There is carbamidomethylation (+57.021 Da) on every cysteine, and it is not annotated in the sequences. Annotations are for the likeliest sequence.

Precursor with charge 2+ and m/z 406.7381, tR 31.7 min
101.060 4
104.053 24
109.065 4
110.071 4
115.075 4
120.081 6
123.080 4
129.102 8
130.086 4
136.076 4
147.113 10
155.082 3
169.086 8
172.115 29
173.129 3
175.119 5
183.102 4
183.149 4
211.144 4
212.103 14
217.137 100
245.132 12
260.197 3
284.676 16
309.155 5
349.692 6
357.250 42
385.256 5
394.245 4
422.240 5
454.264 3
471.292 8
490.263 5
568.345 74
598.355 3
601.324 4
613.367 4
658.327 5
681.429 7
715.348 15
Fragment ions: 147.113 (y1), 260.197 (y2), 357.250 (y3), 471.292 (y4), 568.345 (y5), 284.676 (y5++), 681.429 (y6), 245.132 (b2), 129.102 (y1-H2O), 130.086 (y1-NH3), 454.264 (y4-NH3), 217.137 (a2), 183.149 (int LP-CO), 211.144 (int LP), 212.103 (int PN), 309.155 (int PNP), 422.240 (int LPNP), 104.053 (M immonium)
What it could be:
1) MLPNPLK, probability 0.99
Elemental formula: C37H65N9O9S | Calculated mass: 811.4626 Da | Error: -1.2 ppm | Intensity explained: 72% | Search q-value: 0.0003 | Observed mass: 811.462 Da

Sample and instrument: The protease used was trypsin. The instrument was Orbitrap Exploris 480, and the fragmentation method was HCD.